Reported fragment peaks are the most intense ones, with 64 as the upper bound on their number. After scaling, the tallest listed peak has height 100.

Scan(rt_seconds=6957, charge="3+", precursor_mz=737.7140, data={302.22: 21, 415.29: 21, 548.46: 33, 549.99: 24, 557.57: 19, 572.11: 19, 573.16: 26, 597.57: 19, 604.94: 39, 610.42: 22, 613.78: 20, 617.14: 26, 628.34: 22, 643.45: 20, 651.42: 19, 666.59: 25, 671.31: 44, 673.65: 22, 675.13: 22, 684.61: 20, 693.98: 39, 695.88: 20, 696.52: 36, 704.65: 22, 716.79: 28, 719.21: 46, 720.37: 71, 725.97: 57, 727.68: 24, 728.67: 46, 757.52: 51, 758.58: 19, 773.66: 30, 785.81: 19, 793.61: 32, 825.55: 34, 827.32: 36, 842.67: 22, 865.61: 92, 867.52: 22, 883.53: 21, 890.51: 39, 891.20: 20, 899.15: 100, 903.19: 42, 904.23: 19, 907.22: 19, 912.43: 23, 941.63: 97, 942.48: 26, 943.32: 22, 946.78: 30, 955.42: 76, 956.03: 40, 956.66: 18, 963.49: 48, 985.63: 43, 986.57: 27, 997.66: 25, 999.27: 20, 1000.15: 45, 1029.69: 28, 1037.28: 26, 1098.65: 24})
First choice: TR(+10.01)SELVESGEQDLNDIIFK(+8.01), probability 99%
Modifications: a heavy SILAC label on R2 and a heavy SILAC label on K19
Chemical formula: C82[13C]12H153N19[15N]6O35
Calculated monoisotopic mass: 2210.1186 Da
Precursor mass error: +0.7 ppm
Share of listed intensity explained: 31%
Cleavages seen: 12 of 18
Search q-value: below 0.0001
From protein: Uncharacterized protein (NWMN_0420, A0A0H3K719)
Residues: 68-86
Species: Staphylococcus aureus
Stretches of unproven order: T1-L5, G9-E10, F18-K19
Interpreted peaks:
302.22	y2
415.29	y3
643.45	y5
757.52	y6
985.63	y8
557.57	y9^2
693.98	y12^2
597.57	b5
696.52	b6
825.55	b7
912.43	b8
1098.65	b10
549.99	b10^2
671.31	b12^2
842.67	b15^2
899.15	b16^2
955.42	b17^2
986.57	y8+i

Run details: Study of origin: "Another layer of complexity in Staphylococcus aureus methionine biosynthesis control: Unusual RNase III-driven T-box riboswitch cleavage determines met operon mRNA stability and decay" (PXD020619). Sample organism: Staphylococcus aureus subsp. aureus str. Newman. Protease for the digest: trypsin. Peptide fragmentation: CID. The fragment scans are low resolution (about ±0.5 m/z).